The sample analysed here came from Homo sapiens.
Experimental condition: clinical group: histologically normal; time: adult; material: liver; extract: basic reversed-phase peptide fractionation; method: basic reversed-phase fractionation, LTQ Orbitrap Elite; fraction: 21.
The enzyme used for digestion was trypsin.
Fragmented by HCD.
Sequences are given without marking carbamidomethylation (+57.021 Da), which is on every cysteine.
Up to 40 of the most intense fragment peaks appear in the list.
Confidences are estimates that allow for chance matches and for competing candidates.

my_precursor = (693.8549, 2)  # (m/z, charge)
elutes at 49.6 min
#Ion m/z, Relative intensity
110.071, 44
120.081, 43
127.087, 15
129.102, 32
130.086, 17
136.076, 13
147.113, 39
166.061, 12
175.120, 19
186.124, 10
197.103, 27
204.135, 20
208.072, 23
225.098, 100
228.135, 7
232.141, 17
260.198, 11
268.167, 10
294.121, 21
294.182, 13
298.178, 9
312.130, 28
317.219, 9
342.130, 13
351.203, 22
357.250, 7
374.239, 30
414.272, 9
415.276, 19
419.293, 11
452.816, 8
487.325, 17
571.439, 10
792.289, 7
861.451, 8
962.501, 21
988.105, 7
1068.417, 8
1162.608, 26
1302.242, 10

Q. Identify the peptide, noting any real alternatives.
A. SHSITNMEIGGLK, almost certain, 99%

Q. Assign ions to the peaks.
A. 147.113 [y1]; 260.198 [y2]; 317.219 [y3]; 374.239 [y4]; 487.325 [y5]; 861.451 [y8]; 962.501 [y9]; 1162.608 [y11]; 225.098 [b2]; 312.130 [b3]; 129.102 [y1-18]; 130.086 [y1-17]; 294.121 [b3-18]; 197.103 [a2]; 228.135 [internal IGG]; 110.071 [immonium H]

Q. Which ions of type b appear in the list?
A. b2 and b3.

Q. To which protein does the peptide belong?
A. Erbin (ERBIN, Q96RT1), residues 870 to 882.